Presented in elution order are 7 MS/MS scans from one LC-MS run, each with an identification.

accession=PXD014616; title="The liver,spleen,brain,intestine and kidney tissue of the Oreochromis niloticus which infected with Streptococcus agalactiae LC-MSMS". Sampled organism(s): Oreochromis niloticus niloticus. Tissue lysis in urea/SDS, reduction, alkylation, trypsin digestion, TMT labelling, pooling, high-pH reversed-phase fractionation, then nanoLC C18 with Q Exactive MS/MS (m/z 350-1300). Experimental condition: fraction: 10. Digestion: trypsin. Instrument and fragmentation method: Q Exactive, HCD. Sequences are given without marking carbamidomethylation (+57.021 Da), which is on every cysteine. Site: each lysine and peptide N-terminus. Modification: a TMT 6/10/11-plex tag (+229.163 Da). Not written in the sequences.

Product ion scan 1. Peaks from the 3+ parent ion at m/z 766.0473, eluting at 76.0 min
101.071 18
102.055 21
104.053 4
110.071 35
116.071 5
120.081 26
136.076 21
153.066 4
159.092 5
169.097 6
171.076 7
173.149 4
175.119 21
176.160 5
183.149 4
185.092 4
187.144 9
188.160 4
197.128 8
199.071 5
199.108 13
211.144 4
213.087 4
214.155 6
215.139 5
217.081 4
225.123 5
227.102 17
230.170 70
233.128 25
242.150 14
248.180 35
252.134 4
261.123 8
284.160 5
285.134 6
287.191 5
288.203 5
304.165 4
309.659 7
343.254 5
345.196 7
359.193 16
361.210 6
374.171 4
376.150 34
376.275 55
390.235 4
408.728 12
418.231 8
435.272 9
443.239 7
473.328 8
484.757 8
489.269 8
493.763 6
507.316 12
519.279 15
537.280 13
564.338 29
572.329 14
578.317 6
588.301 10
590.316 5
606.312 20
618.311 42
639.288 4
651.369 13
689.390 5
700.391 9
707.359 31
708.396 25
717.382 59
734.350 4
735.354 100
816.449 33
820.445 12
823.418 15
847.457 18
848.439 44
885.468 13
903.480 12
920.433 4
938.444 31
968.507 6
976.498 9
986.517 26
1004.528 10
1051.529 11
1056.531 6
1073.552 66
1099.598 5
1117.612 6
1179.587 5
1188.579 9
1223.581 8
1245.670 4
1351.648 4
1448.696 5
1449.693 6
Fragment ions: y1+ +R at 175.12, y2+ +L at 288.20, y3+ +F at 435.27, y4+ +H at 572.33, y5+ +Q at 700.39, y6+ +F at 847.46, y7+ +E at 976.50, y8+ +P at 1073.55, y8++ at 537.28, y9+ +D at 1188.58, y10+ +Y at 1351.65, y11+ +P at 1448.70, b1+ +G at 287.19, b2+ +M at 418.23, b3+ +T at 519.28, b4+ +S at 606.31, b5+ +E at 735.35, b6+ +L at 848.44, b9+ +PYD at 1223.58, y8-NH3+ at 1056.53, b4-H2O+ at 588.30, a2+ at 390.24, a4+ at 578.32, a5+ at 707.36, a6+ at 820.45, internal-PEF at 374.17, internal-PYD at 376.15, internal-PEFQH at 639.29, Imm-Q at 101.07, Imm-E at 102.06, Imm-M at 104.05, Imm-H at 110.07, Imm-F at 120.08, Imm-Y at 136.08, intact tag at 230.17, y11+ isotope at 1449.69
Sequence: GMTSELPYDPEFQHFLR (near certain, 99%)
Backbone bonds with an ion: 16 of 16
From protein: Cytoplasmic dynein 1 heavy chain 1 (DYNC1H1, I3JBA9)
Residues: 3890-3906
Neutral mass: 2295.120 Da

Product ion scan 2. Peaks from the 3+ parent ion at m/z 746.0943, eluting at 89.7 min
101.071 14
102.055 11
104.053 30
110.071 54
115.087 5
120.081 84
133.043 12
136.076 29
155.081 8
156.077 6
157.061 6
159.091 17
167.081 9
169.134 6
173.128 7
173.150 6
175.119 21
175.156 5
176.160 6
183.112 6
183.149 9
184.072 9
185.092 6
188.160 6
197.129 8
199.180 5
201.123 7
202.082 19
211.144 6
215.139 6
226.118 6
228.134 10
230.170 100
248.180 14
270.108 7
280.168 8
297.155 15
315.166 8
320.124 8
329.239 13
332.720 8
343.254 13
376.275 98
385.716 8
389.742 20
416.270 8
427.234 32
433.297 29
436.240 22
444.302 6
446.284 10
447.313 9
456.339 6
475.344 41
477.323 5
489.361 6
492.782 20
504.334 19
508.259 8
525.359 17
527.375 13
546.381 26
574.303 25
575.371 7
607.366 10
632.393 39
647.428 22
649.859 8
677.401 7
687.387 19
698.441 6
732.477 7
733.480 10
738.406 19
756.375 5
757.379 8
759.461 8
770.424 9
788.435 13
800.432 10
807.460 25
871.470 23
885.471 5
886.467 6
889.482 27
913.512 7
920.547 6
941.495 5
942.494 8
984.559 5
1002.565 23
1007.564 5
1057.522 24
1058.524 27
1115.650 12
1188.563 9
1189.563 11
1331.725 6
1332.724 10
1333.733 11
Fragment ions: y1+ +K at 376.28, y2+ +V at 475.34, y3+ +A at 546.38, y4+ +T at 647.43, y5+ +C at 807.46, y6+ +L at 920.55, b4+ at 574.30, b5+ +L at 687.39, b6+ +T at 788.44, b7+ +T at 889.48, b8+ +L at 1002.57, b9+ +L at 1115.65, b6-H2O+ at 770.42, b7-H2O+ at 871.47, b8-H2O+ at 984.56, internal-LNS-H2O at 297.16, internal-LNS at 315.17, Imm-E at 102.06, Imm-C(cam) at 133.04, intact tag at 230.17
Sequence: GTGELTTLLNSLCTAVK (near certain, 99%)
Backbone bonds with an ion: 12 of 16
From protein: Fructose-1,6-bisphosphatase 1 (fbp2, I3K9S4)
Residues: 119-135
Neutral mass: 2235.261 Da

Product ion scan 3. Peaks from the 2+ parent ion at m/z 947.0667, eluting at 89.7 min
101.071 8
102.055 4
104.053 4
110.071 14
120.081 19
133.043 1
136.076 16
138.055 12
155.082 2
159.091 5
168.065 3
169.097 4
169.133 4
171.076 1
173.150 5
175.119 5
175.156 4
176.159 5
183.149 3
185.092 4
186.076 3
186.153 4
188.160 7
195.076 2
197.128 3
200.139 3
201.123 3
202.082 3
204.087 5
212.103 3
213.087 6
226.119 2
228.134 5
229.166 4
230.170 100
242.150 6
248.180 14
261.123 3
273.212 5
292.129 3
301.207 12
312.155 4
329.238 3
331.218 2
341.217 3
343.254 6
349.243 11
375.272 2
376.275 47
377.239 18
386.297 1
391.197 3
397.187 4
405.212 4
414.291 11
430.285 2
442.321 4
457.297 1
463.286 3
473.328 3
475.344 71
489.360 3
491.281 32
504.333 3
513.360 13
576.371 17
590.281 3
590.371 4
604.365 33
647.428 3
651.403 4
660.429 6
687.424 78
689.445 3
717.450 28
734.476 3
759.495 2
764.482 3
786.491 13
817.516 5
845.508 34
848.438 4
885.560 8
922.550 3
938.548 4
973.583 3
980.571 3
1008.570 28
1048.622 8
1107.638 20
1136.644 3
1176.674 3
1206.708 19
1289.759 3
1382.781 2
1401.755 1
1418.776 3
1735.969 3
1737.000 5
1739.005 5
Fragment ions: y1+ +K at 376.28, y2+ +V at 475.34, y3+ +D at 590.37, y4+ +P at 687.42, y5+ +V at 786.49, y6+ +V at 885.56, y7+ +Y at 1048.62, y8+ +Q at 1176.67, y9+ +L at 1289.76, b1+ +F at 377.24, b2+ +N at 491.28, b3+ +L at 604.37, b4+ +L at 717.45, b5+ +Q at 845.51, b6+ +Y at 1008.57, b7+ +V at 1107.64, b8+ +V at 1206.71, b10+ +PD at 1418.78, b10-NH3+ at 1401.76, a1+ at 349.24, a2+ at 463.29, a3+ at 576.37, a5+ at 817.52, a6+ at 980.57, p-NH3++ at 938.55, internal-VP-CO at 169.13, internal-PD-CO at 185.09, internal-VP at 197.13, internal-NL-CO at 200.14, internal-PD at 213.09, internal-NL at 228.13, internal-LQ at 242.15, internal-QY at 292.13, internal-VPD at 312.16, internal-NLL at 341.22, internal-QYV at 391.20, internal-LQY at 405.21, Imm-Q at 101.07, Imm-F at 120.08, Imm-Y at 136.08, intact tag at 230.17
Sequence: FNLLQYVVPDVK (near certain, 99%)
Backbone bonds with an ion: 11 of 11
From protein: Eukaryotic translation initiation factor 3 subunit A (EIF3A, I3JVW0)
Residues: 377-388
Neutral mass: 1892.119 Da

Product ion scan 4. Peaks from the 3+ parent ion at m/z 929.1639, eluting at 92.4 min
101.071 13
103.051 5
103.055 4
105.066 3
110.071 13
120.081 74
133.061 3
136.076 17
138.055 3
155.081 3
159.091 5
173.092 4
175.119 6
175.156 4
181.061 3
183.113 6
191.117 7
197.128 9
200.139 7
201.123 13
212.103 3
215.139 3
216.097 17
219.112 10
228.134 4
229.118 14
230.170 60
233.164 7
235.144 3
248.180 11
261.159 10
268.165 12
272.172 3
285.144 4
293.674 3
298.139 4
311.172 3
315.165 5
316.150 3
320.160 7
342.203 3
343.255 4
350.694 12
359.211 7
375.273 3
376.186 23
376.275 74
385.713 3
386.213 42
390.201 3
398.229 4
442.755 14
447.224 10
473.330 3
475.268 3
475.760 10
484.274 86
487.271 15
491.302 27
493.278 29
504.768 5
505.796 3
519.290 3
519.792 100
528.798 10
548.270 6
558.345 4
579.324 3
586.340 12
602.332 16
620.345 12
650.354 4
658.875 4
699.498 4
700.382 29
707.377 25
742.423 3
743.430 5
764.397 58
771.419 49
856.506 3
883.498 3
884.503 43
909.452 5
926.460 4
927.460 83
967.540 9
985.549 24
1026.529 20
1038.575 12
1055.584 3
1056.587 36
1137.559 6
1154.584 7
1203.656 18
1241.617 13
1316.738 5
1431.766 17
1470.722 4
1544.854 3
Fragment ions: y1+ +K at 376.28, y2+ +D at 491.30, y3+ +E at 620.35, y4+ +S at 707.38, y5+ +G at 764.40, y6+ +Y at 927.46, y7+ +V at 1026.53, y8+ +Q at 1154.58, y9+ +S at 1241.62, b1+ +E at 359.21, b2+ +Q at 487.27, b3+ +V at 586.34, b4+ +N at 700.38, b5+ +A at 771.42, b6+ +L at 884.50, b7+ +T at 985.55, b8+ +A at 1056.59, b9+ +F at 1203.66, b10+ +L at 1316.74, b11+ +D at 1431.77, b12+ +L at 1544.85, y3-H2O+ at 602.33, y6-H2O+ at 909.45, y7-H2O++ at 504.77, y8-NH3+ at 1137.56, b7-H2O+ at 967.54, b8-H2O+ at 1038.58, a3+ at 558.35, a6+ at 856.51, internal-TA-H2O at 155.08, internal-TA at 173.09, internal-LS-H2O at 183.11, internal-AF-CO at 191.12, internal-LT-H2O at 197.13, internal-QV-CO at 200.14, internal-LS at 201.12, internal-LT at 215.14, internal-SQ at 216.10, internal-AF at 219.11, internal-QV at 228.13, internal-LD at 229.12, internal-FL-CO at 233.16, internal-FL at 261.16, internal-DLS-H2O at 298.14, internal-SQV at 315.17, internal-DLS at 316.15, internal-TAF at 320.16, internal-LDL at 342.20, internal-FLD at 376.19, internal-AFLD at 447.22, Imm-Q at 101.07, Imm-F at 120.08, Imm-Y at 136.08, intact tag at 230.17
Sequence: EQVNALTAFLDLSQVYGSEDK (near certain, 99%)
Backbone bonds with an ion: 20 of 20
From protein: Myeloid-specific peroxidase (mpx, I3J6I9)
Residues: 311-331
Neutral mass: 2784.470 Da

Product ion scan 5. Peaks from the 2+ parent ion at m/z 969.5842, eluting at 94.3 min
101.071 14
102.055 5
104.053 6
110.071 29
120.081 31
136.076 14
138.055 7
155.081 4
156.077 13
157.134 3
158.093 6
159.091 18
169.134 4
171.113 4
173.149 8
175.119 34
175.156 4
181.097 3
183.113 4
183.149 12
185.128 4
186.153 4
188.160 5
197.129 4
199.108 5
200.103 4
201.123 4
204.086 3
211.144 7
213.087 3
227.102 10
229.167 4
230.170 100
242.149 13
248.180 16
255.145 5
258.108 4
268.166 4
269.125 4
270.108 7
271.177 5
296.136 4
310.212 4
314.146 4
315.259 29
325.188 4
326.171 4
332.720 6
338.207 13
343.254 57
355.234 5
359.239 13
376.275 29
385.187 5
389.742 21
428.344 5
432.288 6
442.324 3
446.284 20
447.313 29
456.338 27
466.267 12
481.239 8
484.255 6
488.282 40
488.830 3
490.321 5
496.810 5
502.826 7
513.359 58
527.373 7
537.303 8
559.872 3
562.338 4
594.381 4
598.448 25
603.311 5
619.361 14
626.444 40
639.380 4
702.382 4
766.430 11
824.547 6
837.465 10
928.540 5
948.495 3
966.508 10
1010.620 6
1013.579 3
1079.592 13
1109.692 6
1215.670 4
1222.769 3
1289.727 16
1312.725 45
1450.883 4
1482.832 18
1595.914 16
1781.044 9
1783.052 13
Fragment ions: y1+ +R at 175.12, y3+ +AL at 359.24, y4+ +E at 488.28, y5+ +D at 603.31, y8+ +VLL at 928.54, y10+ +TW at 1215.67, y11+ +P at 1312.73, y13+ +GL at 1482.83, y14+ +L at 1595.91, b1+ +L at 343.25, b2+ +L at 456.34, b3+ +G at 513.36, b4+ +L at 626.44, b6+ +PT at 824.55, b7+ +W at 1010.62, b8+ +V at 1109.69, b9+ +L at 1222.77, b11+ +LD at 1450.88, y1-NH3+ at 158.09, y2-NH3+ at 271.18, a1+ at 315.26, a2+ at 428.34, a4+ at 598.45, internal-GLP at 268.17, internal-PTW at 385.19, internal-PTWV at 484.26, Imm-E at 102.06, Imm-W at 159.09, intact tag at 230.17
Sequence: LLGLPTWVLLDEALR (near certain, 99%)
Backbone bonds with an ion: 13 of 14
From protein: Neutrophil cytosol factor 4 (NCF4, A0A669EYW1)
Residues: 161-175
Neutral mass: 1937.154 Da

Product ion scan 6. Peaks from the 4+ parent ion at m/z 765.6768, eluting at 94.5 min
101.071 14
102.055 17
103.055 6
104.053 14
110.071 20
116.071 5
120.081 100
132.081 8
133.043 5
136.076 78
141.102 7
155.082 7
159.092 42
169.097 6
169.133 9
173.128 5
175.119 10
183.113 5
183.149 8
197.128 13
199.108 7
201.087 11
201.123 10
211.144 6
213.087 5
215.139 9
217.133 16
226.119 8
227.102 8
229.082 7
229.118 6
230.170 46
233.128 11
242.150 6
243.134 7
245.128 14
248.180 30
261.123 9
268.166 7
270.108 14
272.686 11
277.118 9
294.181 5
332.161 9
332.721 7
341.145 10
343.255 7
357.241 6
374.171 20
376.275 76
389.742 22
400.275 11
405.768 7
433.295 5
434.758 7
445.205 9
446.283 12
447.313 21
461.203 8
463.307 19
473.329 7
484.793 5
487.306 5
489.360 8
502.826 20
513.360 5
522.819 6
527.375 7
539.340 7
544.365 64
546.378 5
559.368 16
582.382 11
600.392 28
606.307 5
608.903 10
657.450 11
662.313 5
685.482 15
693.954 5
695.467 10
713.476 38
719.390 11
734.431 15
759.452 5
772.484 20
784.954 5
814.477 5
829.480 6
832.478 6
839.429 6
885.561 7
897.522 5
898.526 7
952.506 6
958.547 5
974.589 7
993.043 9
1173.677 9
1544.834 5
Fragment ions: y1+ +K at 376.28, y2+ +A at 447.31, y3+ +P at 544.37, y3++ at 272.69, y4+ +L at 657.45, y5+ +D at 772.48, y6+ +L at 885.56, b2+ +GI at 400.28, b3+ +I at 513.36, b4+ +S at 600.39, b5+ +L at 713.48, b9+ at 1173.68, b12+ +IEE at 1544.83, b4-H2O+ at 582.38, b5-H2O+ at 695.47, a5+ at 685.48, internal-PA-CO at 141.10, internal-PA at 169.10, internal-IS-CO at 173.13, internal-IS-H2O at 183.11, internal-LP-CO at 183.15, internal-EP-CO at 199.11, internal-AE at 201.09, internal-IS at 201.12, internal-LP at 211.14, internal-EI-CO at 215.14, internal-PF-CO at 217.13, internal-EP at 227.10, internal-LD at 229.12, internal-PY-CO at 233.13, internal-EI at 243.13, internal-PF at 245.13, internal-PY at 261.12, internal-FE at 277.12, internal-PYA at 332.16, internal-EPF at 374.17, internal-PYAE at 461.20, Imm-E at 102.06, Imm-F at 120.08, Imm-Y at 136.08, Imm-W at 159.09, intact tag at 230.17
Sequence: GIISLPYAEIEEPFEAWLDLPAK (near certain, 99%)
Backbone bonds with an ion: 12 of 22
From protein: Zgc:110239 (LOC100705280, A0A669AV73)
Residues: 36-58
Neutral mass: 3058.678 Da

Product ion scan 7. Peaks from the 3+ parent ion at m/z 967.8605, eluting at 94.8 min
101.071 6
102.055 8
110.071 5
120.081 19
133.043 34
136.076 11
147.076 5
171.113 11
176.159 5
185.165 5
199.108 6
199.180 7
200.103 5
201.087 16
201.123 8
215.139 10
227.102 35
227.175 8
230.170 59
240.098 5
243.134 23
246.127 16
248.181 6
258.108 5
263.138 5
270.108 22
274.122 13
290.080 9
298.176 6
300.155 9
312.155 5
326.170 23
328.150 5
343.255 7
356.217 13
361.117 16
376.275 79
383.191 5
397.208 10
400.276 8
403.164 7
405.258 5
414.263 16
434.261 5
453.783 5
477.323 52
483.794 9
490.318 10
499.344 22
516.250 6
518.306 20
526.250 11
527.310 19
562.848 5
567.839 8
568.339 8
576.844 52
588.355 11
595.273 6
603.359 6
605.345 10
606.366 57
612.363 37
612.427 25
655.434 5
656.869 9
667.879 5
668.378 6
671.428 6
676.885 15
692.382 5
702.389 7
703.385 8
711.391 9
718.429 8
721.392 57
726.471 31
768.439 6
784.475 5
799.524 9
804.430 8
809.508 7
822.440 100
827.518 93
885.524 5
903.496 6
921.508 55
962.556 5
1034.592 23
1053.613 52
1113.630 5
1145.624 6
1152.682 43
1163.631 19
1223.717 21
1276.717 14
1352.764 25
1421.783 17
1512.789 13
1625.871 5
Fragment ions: y1+ +K at 376.28, y2+ +T at 477.32, y3+ +E at 606.37, y4+ +D at 721.39, y5+ +T at 822.44, y6+ +V at 921.51, y7+ +L at 1034.59, y8+ +E at 1163.63, y9+ +L at 1276.72, b1+ +L at 343.26, b2+ +G at 400.28, b3+ +V at 499.34, b4+ +L at 612.43, b5+ +N at 726.47, b6+ +T at 827.52, b8+ +PE at 1053.61, b9+ +V at 1152.68, b10+ +A at 1223.72, b11+ +E at 1352.76, b12+ +C at 1512.79, b13+ +I at 1625.87, y3-H2O+ at 588.36, y4-H2O+ at 703.39, y5-H2O+ at 804.43, y6-H2O+ at 903.50, y8-H2O+ at 1145.62, b6-H2O+ at 809.51, a6+ at 799.52, internal-VA at 171.11, internal-TP at 199.11, internal-IL-CO at 199.18, internal-AE at 201.09, internal-VT at 201.12, internal-LE-CO at 215.14, internal-PE at 227.10, internal-IL at 227.18, internal-LE at 243.13, internal-CI-CO at 246.13, internal-CI at 274.12, internal-EC at 290.08, internal-EVA at 300.16, internal-PEV at 326.17, internal-TPE at 328.15, internal-ILE at 356.22, internal-AEC at 361.12, internal-PEVA at 397.21, internal-ECI at 403.16, internal-ECIL at 516.25, internal-PEVAE at 526.25, Imm-E at 102.06, Imm-C(cam) at 133.04, intact tag at 230.17
Sequence: LGVLNTPEVAECILELVTDETK (very likely, 90%)
Backbone bonds with an ion: 20 of 21
From protein: 15-hydroxyprostaglandin dehydrogenase [NAD(+)] (I3KL37)
Residues: 215-236
Neutral mass: 2900.560 Da